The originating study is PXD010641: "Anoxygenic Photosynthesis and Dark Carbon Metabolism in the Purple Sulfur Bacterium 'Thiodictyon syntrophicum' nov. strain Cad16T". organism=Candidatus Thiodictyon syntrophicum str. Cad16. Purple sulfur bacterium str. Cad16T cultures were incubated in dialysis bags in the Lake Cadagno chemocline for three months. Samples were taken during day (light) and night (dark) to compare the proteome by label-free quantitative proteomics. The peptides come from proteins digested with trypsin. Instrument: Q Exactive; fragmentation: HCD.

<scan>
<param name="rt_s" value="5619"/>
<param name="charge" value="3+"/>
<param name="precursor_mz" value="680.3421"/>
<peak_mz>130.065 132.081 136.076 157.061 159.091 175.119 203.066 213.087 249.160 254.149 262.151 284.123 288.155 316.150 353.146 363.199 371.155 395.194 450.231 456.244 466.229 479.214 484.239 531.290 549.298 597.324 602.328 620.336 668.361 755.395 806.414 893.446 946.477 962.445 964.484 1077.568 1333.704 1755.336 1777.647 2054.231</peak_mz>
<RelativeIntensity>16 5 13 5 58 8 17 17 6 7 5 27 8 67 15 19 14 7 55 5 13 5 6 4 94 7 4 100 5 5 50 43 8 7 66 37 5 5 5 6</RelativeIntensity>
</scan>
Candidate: SDIYPDASLLASWAVSTSR
Conf.: 99%
Modifications: none
Calculated mass: 2038.0007 Da
Explained intensity: 88%
Bonds covered: 13 of 18
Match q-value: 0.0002
Protein: Uncharacterized protein (THSYN_28855, A0A2K8UG91)
Species: Candidatus Thiodictyon
Order taken from the database: S1-D2, P5-L9
Interpreted peaks:
- 620.336: y6
- 549.298: y5
- 316.150: b3
- 964.484: y9
- 159.091: immonium W
- 450.231: y4
- 806.414: y7
- 893.446: y8
- 1077.568: y10
- 284.123: internal PDA
- 363.199: y3
- 213.087: internal PD
- 203.066: b2
- 371.155: internal PDAS
- 136.076: immonium Y
- 175.119: y1
- 946.477: y9-H2O
- 288.155: a3
- 962.445: b9
- 395.194: y7-NH3++
- 597.324: internal PDASLL
- 484.239: internal PDASL
- 262.151: y2
- 479.214: b4
- 602.328: y6-H2O
- 531.290: y5-H2O